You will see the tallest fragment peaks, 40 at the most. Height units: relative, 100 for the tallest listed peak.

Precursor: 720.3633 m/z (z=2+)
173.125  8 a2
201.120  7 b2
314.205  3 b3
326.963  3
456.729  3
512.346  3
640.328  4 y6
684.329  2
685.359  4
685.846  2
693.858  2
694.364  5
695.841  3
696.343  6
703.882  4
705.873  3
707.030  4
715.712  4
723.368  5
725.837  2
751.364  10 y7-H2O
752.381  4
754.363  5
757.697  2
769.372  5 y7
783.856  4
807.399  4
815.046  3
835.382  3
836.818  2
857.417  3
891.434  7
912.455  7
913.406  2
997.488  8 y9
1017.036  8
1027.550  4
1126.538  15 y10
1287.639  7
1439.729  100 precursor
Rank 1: SIIEDIETFSTGK
Reliability: probable, 90%
Modifications: none
Molecular formula: C63H102N14O24
Error: -4.9 ppm
Matched intensity: 57%
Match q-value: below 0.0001
Source protein: Thiol-disulfide isomerase or thioredoxin (CPM_0174, A0A1N5SFS7)
Location: 127-139
Species: Cuniculiplasma divulgatum
Measured neutral mass: 1438.712 Da
Residues the ladder does not order: S1-I2, D5-I6, T8-K13

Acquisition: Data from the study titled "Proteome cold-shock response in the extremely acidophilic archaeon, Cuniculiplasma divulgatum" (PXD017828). The sample derives from Cuniculiplasma divulgatum. Conditions of this sample: strain: S5 (JCM 30642T); material: cells; medium: modified DSMZ medium 88. The protease used was trypsin.